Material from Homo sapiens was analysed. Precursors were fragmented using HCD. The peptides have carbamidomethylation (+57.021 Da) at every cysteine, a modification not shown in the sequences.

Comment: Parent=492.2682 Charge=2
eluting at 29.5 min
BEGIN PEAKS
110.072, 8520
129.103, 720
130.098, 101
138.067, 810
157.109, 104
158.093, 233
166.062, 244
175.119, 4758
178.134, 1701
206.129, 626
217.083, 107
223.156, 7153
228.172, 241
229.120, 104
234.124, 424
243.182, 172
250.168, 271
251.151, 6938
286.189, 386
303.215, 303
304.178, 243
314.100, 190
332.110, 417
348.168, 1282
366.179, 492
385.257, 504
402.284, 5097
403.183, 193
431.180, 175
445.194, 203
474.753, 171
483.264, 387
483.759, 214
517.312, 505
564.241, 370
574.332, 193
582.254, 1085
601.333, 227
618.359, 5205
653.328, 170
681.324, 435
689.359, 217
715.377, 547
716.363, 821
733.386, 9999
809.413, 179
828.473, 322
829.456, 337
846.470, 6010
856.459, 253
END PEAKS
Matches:
  HLDTDVKR [0.99]
PTMs: none; Theoretical neutral mass: 982.5196 Da; Explained intensity: 90%; Protein match: Chaperone Ric-8A (RIC8A, Q9NPQ8); Residues: 383-390; Species: Homo sapiens; Precursor neutral mass: 982.522 Da
Ion assignments: 733.386 y6; 110.072 imm. H; 223.156 a2; 251.151 b2; 846.470 y7; 618.359 y5; 402.284 y3; 175.119 y1; 348.168 b3-H2O; 582.254 b5; 716.363 y6-NH3; 715.377 y6-H2O; 517.312 y4; 385.257 y3-NH3; 366.179 b3; 681.324 b6; 332.110 int(DTD); 483.264 precursor-H2O++; 286.189 y2-NH3; 564.241 b5-H2O; 303.215 y2; 228.172 int(VK); 158.093 y1-NH3; 601.333 y5-NH3; 483.759 precursor-NH3++; 445.194 int(LDTD); 314.100 int(DTD-H2O); 809.413 b7; 431.180 int(DTDV); 653.328 a6; 217.083 int(DT); 229.120 int(LD); 157.109 y1-H2O